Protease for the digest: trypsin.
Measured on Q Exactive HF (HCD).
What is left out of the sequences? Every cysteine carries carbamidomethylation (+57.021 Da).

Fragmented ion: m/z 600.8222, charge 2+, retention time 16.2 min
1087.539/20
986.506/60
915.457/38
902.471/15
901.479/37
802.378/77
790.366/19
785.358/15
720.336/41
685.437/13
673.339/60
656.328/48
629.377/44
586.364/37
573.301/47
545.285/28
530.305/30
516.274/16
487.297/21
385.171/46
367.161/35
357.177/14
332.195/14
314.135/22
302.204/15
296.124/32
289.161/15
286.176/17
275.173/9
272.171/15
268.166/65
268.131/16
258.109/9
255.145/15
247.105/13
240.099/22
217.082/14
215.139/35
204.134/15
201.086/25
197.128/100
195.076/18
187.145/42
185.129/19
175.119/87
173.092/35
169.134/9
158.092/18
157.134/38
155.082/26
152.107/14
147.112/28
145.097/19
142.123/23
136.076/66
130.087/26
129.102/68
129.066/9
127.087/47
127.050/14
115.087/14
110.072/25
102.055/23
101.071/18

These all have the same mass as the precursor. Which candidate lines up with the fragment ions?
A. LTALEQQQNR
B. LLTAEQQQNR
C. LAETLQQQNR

LTALEQQQNR, choice A. b and y ions with a match: 10 for A, 6 for B and 6 for C.

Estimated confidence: very high, 99%
What each peak is: {"101.071": "imm Q", "102.055": "imm E", "158.092": "y1-17", "175.119": "y1", "187.145": "a2", "197.128": "b2-18", "215.139": "b2", "268.166": "b3-18", "286.176": "b3", "289.161": "y2", "545.285": "y4", "673.339": "y5", "785.358": "y6-17", "802.378": "y6", "915.457": "y7", "986.506": "y8", "1087.539": "y9"}